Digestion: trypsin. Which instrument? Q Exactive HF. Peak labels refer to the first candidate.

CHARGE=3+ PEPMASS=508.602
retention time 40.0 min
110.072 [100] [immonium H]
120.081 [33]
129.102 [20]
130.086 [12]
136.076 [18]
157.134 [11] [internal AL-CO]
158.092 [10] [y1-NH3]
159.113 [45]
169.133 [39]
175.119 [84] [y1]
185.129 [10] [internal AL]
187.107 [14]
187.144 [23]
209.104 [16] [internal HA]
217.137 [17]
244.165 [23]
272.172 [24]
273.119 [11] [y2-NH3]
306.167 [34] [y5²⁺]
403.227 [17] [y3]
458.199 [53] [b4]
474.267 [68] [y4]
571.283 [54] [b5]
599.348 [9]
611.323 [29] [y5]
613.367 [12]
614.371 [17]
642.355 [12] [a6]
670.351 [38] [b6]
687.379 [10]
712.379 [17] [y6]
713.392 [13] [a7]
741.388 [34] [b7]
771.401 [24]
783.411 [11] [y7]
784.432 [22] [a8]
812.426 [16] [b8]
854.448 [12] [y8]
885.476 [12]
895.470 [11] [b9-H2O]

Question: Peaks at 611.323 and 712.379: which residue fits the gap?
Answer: Between the peaks lies a gap of 101.056, matching threonine (T), for which the residue mass is 101.048.

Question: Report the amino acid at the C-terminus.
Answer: Arginine, symbol R.

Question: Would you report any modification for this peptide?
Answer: None.

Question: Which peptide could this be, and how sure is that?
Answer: DRADLVAATHALDR, probability 0.99

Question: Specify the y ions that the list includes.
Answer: y1, y3, y4, y5, y6, y7 and y8.